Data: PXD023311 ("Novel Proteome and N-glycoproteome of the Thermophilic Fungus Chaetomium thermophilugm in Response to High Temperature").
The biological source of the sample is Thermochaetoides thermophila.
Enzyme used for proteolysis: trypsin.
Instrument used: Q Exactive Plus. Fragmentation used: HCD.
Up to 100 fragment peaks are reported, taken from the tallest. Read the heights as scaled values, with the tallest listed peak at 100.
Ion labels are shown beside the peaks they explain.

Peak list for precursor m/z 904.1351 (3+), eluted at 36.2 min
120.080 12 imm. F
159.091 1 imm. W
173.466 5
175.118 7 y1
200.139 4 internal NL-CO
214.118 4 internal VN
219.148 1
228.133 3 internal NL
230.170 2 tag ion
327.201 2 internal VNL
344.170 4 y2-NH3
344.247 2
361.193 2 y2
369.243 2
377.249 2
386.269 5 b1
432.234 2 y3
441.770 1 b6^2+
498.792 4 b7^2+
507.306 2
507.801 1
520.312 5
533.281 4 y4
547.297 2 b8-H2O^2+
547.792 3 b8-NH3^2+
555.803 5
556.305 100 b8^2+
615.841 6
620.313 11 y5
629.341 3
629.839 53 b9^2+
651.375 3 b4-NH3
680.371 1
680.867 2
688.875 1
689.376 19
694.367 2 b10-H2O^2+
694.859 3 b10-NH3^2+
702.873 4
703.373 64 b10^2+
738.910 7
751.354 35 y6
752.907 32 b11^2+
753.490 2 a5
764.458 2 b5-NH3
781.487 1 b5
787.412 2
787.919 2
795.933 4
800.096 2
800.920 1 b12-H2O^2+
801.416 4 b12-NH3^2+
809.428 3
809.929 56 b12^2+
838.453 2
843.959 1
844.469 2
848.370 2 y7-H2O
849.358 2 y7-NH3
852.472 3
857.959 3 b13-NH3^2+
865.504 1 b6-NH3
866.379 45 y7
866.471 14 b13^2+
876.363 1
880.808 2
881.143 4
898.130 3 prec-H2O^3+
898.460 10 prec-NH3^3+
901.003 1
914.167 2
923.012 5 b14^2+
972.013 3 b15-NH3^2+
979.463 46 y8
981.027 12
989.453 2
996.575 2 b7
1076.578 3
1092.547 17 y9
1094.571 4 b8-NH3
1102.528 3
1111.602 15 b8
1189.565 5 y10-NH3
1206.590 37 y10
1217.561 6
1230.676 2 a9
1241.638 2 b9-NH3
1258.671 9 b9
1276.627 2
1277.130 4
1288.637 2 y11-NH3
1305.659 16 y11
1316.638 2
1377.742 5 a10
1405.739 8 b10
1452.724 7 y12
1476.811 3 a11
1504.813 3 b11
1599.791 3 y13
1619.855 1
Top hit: [+229.1629]-RPGQLTNDFFVNLLDMSTAWR, 0.99
Mods: a TMT 6/10/11-plex tag on the N-terminus | Chemical formula: C119[13C]4H189N32[15N]O34S | Calculated mass: 2709.3900 Da | Precursor error: -2.4 ppm | Explained intensity: 83% | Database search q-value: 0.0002 | Source protein: Catalase-peroxidase (katG, G0SFS6) | Location: 631-651 | Precursor neutral mass: 2709.383 Da